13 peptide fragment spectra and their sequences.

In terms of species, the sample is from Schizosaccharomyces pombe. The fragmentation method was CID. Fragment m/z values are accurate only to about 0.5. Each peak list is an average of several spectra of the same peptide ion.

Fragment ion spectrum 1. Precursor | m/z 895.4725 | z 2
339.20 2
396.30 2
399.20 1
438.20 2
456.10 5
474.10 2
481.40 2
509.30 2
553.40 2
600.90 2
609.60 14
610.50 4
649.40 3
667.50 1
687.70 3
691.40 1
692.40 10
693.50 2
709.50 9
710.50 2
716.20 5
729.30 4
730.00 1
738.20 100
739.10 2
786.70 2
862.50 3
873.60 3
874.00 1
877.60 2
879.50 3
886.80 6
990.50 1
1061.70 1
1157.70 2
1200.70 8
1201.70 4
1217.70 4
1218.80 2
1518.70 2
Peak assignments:
* 738.20 = y14 2+
* 609.60 = y11 2+
* 692.40 = y6-NH3
* 709.50 = y6
* 1200.70 = y11-NH3
* 456.10 = b5-H2O
* 1201.70 = y11-NH3 isotope
* 1217.70 = y11
* 862.50 = y8-NH3
* 879.50 = y8
* 693.50 = y6-NH3 isotope
* 474.10 = b5
* 710.50 = y6 isotope
* 1518.70 = b15
* 1218.80 = y11 isotope
* 691.40 = y6-H2O
Hits:
1. C[+39.9949]GDTGVPLQGIPALRPR [0.90]

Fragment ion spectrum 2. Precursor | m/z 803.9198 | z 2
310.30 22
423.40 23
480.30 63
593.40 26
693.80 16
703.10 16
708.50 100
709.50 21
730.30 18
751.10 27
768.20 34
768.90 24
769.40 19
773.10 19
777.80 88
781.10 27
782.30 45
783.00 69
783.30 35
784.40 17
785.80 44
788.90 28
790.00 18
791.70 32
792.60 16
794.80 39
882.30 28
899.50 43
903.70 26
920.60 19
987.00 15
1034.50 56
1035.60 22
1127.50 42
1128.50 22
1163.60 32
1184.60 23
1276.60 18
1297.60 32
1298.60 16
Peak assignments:
* 708.50 = y6
* 480.30 = y4
* 1034.50 = y9
* 782.30 = b7-H2O
* 899.50 = b8
* 1127.50 = b10
* 794.80 = parent-H2O 2+
* 1297.60 = b12
* 1163.60 = y10
* 882.30 = b8-NH3
* 593.40 = y5
* 1184.60 = b11
* 423.40 = y3
* 1128.50 = b10 isotope
* 1035.60 = y9 isotope
* 310.30 = y2
* 709.50 = y6 isotope
* 920.60 = y8
* 1276.60 = y11
* 703.10 = y12 2+
* 1298.60 = b12 isotope
Hits:
1. DSQLENLVDLGIYK [0.99]

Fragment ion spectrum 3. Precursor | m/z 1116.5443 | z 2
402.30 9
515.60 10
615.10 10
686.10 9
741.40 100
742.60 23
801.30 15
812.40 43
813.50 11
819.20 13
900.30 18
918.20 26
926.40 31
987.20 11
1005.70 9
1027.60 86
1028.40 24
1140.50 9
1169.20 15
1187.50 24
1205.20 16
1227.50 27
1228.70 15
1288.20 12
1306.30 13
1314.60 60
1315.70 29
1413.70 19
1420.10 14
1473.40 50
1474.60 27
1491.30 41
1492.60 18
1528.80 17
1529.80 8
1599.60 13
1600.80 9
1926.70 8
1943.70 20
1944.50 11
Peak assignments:
* 741.40 = y7
* 1027.60 = y10
* 1314.60 = y13
* 1473.40 = b15-H2O
* 812.40 = y8
* 1491.30 = b15
* 926.40 = y9
* 1315.70 = y13 isotope
* 1227.50 = y12
* 918.20 = b9
* 1187.50 = b12-H2O
* 1028.40 = y10 isotope
* 742.60 = y7 isotope
* 1943.70 = b19
* 1413.70 = y14
* 900.30 = b9-H2O
* 1528.80 = y15
* 1205.20 = b12
* 801.30 = b8-H2O
* 1228.70 = y12 isotope
* 1306.30 = b13
* 819.20 = b8
* 1599.60 = y16
* 987.20 = b10-H2O
* 1944.50 = b19 isotope
* 813.50 = y8 isotope
* 615.10 = b6-H2O
* 686.10 = b7-H2O
* 402.30 = y4
* 1140.50 = y11
* 1529.80 = y15 isotope
* 1926.70 = b19-NH3
Hits:
1. ESGMEVADVSSITNAPEILGGR [0.99]

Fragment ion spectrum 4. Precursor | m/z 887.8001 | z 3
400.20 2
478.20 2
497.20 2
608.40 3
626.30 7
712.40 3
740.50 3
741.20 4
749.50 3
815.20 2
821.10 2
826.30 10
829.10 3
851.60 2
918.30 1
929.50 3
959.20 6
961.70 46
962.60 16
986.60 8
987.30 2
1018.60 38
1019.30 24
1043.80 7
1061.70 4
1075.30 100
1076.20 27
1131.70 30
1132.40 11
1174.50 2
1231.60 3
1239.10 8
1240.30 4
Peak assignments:
* 1075.30 = y18 2+
* 961.70 = y16 2+
* 1018.60 = y17 2+
* 1131.70 = y19 2+
* 1132.40 = y9-H2O
* 986.60 = y8-NH3
* 1239.10 = y21 2+
* 626.30 = b6
* 712.40 = a7
* 749.50 = y12 2+
* 608.40 = b6-H2O
* 740.50 = b7
* 400.20 = b4
Hits:
1. ALSQIINPDVIM[+15.9949]SIFTHAWVYAR [0.90]

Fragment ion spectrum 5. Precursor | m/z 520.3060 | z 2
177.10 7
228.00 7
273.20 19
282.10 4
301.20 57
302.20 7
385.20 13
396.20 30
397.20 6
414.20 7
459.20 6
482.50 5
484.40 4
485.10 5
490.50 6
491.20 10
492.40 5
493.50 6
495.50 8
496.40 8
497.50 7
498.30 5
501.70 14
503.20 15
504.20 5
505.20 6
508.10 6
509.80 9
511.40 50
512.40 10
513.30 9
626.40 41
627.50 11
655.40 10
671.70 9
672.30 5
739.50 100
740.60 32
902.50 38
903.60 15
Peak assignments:
* 739.50 = y6
* 301.20 = b2
* 511.40 = parent-H2O 2+
* 626.40 = y5
* 902.50 = y7
* 740.60 = y6 isotope
* 396.20 = b3-H2O
* 273.20 = a2
* 903.60 = y7 isotope
* 385.20 = y3
* 627.50 = y5 isotope
* 655.40 = b5
* 513.30 = y4
* 414.20 = b3
Hits:
1. HYLLQPLR [0.99]

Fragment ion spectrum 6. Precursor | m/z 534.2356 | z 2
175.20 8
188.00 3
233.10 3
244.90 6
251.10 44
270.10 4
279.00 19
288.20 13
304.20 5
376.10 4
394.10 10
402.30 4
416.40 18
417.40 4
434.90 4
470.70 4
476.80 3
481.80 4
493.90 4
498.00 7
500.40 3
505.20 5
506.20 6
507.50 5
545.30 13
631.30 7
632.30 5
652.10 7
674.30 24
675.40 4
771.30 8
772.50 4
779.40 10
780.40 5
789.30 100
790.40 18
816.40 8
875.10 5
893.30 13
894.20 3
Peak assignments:
* 789.30 = y6
* 251.10 = a2
* 674.30 = y5
* 279.00 = b2
* 790.40 = y6 isotope
* 416.40 = y3
* 545.30 = y4
* 288.20 = y2
* 893.30 = b7
* 394.10 = b3
* 771.30 = y6-H2O
* 175.20 = y1
* 652.10 = b5
* 505.20 = b4-H2O
* 376.10 = b3-H2O
* 675.40 = y5 isotope
* 270.10 = y2-H2O
* 417.40 = y3 isotope
* 894.20 = b7 isotope
* 476.80 = y7 2+
Hits:
1. DYDEEQLR [0.99]

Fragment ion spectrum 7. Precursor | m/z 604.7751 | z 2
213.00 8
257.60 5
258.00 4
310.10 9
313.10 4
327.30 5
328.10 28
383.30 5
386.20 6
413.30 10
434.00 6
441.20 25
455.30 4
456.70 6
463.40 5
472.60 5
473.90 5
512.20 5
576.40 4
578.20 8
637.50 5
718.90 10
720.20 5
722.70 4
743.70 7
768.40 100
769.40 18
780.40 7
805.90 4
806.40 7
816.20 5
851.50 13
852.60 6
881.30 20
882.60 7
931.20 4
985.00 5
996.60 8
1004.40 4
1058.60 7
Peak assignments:
* 768.40 = y6
* 328.10 = b3
* 441.20 = b4
* 881.30 = y7
* 769.40 = y6 isotope
* 413.30 = a4
* 310.10 = b3-H2O
* 996.60 = y8
* 213.00 = b2
* 806.40 = b7
* 386.20 = y3-NH3
Hits:
1. DPDLYDSQQK [0.99]

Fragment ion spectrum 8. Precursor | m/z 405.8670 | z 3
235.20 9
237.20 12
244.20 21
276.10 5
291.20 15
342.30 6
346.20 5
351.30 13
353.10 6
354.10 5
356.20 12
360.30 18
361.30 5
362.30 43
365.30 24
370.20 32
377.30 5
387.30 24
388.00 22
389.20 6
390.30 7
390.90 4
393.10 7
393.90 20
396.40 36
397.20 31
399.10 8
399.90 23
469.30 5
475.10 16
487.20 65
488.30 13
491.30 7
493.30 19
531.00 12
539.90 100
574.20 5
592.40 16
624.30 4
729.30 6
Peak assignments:
* 539.90 = y9 2+
* 487.20 = y4
* 362.30 = y6 2+
* 365.30 = b6 2+
* 399.90 = parent-H2O 3+
* 244.20 = y4 2+ or b6 3+
* 493.30 = b4
* 360.30 = y9 3+
* 592.40 = b5
* 488.30 = y4 isotope
* 531.00 = y9-H2O 2+
* 356.20 = b6-H2O 2+
* 235.20 = b2
* 390.30 = y3
* 491.30 = y8 2+
* 729.30 = b6
* 346.20 = b3-H2O
* 469.30 = y4-H2O
* 624.30 = y5
Hits:
1. HPEEVHPTNR [0.99]

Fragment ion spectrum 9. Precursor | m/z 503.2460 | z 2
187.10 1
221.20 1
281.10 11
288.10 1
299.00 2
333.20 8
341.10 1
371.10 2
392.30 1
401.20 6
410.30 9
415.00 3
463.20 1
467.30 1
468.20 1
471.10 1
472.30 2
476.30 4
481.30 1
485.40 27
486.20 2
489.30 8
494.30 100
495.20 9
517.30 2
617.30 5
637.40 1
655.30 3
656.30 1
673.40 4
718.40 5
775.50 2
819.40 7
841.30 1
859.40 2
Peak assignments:
* 494.30 = parent-H2O 2+
* 410.30 = y8 2+
* 333.20 = y3
* 489.30 = y5
* 819.40 = y8
* 401.20 = y8-H2O 2+
* 617.30 = y6
* 718.40 = y7
* 673.40 = b7
* 655.30 = b7-H2O
* 472.30 = y5-NH3
* 371.10 = b4-H2O
* 859.40 = b9
Hits:
1. ADTTQGVGEK [0.99]

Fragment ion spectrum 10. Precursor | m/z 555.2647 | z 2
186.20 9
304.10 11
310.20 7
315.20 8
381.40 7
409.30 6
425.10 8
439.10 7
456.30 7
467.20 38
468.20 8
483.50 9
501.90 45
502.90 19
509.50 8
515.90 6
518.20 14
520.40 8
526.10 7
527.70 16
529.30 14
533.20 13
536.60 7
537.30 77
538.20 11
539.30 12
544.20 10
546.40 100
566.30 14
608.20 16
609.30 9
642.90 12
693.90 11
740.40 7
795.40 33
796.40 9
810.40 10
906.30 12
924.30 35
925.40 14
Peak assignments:
* 546.40 = parent-H2O 2+
* 467.20 = y3
* 924.30 = y7
* 795.40 = y6
* 925.40 = y7 isotope
* 566.30 = y4
* 906.30 = y7-H2O
* 304.10 = y2
* 544.20 = b5
* 796.40 = y6 isotope
* 186.20 = b2
* 315.20 = b3
* 468.20 = y3 isotope
* 526.10 = b5-H2O
Hits:
1. GQETQVYER [0.99]

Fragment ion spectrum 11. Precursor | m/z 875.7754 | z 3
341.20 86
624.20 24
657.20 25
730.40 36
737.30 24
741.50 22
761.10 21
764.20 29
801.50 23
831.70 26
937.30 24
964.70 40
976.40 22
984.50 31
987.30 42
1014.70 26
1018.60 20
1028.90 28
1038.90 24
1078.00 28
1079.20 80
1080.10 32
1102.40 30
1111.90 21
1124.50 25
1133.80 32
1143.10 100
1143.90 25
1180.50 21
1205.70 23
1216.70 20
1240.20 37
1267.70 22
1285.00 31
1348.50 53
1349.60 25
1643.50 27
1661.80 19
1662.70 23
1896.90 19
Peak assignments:
* 1143.10 = b21 2+
* 341.20 = y3
* 1079.20 = b20 2+
* 1348.50 = b13
* 964.70 = y8
* 1240.20 = b23 2+
* 730.40 = y6
* 831.70 = b16 2+
* 1349.60 = b13 isotope
* 657.20 = b6
* 1662.70 = b16 isotope
* 801.50 = y7
* 976.40 = y18-H2O 2+ or y18-NH3 2+
* 761.10 = y14 2+
* 1018.60 = b9
* 1661.80 = b16
Hits:
1. EEGLEVTM[+15.9949]LSSGVSLLYANFQPPK [0.90]

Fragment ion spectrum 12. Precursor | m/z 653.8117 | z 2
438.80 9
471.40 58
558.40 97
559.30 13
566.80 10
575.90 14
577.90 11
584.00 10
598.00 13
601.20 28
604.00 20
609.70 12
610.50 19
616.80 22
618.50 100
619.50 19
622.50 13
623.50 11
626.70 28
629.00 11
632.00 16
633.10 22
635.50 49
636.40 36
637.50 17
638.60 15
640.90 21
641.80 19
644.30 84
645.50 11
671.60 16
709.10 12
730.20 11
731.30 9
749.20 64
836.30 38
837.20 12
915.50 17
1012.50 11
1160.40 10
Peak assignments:
* 558.40 = y5
* 749.20 = b6
* 471.40 = y4
* 836.30 = b7
* 915.50 = y8
* 671.60 = y6
* 559.30 = y5 isotope
* 837.20 = b7 isotope
* 1160.40 = b10
Hits:
1. DFEDEISPNLK [0.99]

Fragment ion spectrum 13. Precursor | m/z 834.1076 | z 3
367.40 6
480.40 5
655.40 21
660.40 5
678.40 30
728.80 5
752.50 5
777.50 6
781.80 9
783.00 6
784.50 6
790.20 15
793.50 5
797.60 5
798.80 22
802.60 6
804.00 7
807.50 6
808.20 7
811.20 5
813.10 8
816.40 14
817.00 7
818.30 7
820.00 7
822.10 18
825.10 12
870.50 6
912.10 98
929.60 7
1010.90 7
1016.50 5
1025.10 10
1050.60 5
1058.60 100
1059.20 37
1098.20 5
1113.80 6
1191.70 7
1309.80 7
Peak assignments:
* 1058.60 = y19 2+
* 912.10 = y16 2+
* 678.40 = b7
* 655.40 = y11 2+
* 816.40 = b16 2+
* 813.10 = y14 2+
* 1191.70 = b12
* 1309.80 = y11
* 929.60 = b18 2+
* 804.00 = y14-H2O 2+
* 367.40 = b4-H2O
* 870.50 = y7
* 660.40 = b7-H2O
* 480.40 = y4
Hits:
1. GLTLPPVPTESVPNDINIYFGTR [0.90]